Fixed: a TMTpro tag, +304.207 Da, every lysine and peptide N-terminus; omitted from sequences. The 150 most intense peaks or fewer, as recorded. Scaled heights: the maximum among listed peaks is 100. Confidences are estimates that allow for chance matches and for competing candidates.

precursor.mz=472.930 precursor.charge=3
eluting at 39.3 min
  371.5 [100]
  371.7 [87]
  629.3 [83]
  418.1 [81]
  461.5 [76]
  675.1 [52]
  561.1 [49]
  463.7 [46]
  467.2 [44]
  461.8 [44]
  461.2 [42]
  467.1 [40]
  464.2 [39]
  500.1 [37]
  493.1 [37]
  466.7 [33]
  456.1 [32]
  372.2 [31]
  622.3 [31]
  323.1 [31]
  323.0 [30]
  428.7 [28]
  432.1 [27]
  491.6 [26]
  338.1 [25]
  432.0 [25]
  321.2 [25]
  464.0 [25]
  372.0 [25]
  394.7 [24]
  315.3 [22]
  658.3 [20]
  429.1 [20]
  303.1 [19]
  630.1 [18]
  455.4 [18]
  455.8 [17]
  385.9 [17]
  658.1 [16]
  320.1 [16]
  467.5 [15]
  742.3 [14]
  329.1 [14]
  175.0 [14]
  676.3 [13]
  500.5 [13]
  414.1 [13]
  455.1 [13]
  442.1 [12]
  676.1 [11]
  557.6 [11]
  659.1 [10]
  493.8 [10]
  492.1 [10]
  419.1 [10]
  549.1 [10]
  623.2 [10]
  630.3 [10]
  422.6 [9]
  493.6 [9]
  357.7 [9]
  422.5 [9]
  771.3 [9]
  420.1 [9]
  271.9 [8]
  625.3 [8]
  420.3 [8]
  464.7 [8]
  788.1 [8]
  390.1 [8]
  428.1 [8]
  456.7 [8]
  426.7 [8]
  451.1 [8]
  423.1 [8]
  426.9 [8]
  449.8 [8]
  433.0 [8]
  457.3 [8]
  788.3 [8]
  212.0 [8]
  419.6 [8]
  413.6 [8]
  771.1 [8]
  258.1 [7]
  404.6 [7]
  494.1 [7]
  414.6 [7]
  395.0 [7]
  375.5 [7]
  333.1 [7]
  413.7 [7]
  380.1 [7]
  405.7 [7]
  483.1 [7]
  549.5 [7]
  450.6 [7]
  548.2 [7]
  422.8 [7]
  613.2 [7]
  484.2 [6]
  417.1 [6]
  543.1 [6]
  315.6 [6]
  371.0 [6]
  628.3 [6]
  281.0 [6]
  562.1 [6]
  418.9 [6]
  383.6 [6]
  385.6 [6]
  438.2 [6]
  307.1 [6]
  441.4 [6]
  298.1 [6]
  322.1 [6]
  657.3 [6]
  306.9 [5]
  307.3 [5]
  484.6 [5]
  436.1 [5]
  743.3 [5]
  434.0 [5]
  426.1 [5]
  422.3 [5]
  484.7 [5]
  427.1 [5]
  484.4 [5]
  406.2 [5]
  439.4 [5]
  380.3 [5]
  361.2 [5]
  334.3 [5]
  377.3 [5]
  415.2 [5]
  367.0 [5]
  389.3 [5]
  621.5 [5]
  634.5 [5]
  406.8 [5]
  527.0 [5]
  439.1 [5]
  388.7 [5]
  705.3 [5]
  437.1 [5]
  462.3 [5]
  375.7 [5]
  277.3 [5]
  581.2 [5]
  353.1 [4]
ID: LPNLNEEQR, probability 99%
Mods: only the fixed ones
Molecular formula: C54[13C]7H102N16[15N]2O20
Protein match: Immunoglobulin G-binding protein A (spa, P38507)
Location: 230-238
Organism: Staphylococcus aureus
Neutral mass: 1415.768 Da
Specificity: one end was not made by the enzyme
Order not fixed by the main ion series: P2-N3
Ions assigned:
| m/z | ion |
|---|---|
| 175.0 | y1 |
| 303.1 | y2 |
| 338.1 | y5^2 |
| 371.5 | b4^2 |
| 394.7 | y6^2 |
| 414.1 | y3-H2O |
| 418.1 | b1 |
| 428.7 | b5^2 |
| 432.1 | y3 |
| 433.0 | y3 13C |
| 467.2 | p-H2O^3 |
| 493.1 | b6^2 |
| 500.1 | y8^2 |
| 557.6 | b7^2 |
| 561.1 | y4 |
| 562.1 | y4 13C |
| 622.3 | b8^2 |
| 629.3 | b3 |
| 675.1 | y5 |
| 676.1 | y5 13C |
| 788.3 | y6 |

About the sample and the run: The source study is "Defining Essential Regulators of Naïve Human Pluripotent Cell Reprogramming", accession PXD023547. Sample from Homo sapiens. The sample: material: pluripotent stem cell chromatin; extract: anti-PCGF3+5 chromatin immunoprecipitation (RIME). The digest was prepared with trypsin. The mass spectrometer used was Orbitrap Fusion Lumos, with CID as the fragmentation method. Fragment m/z values are accurate only to about 0.5.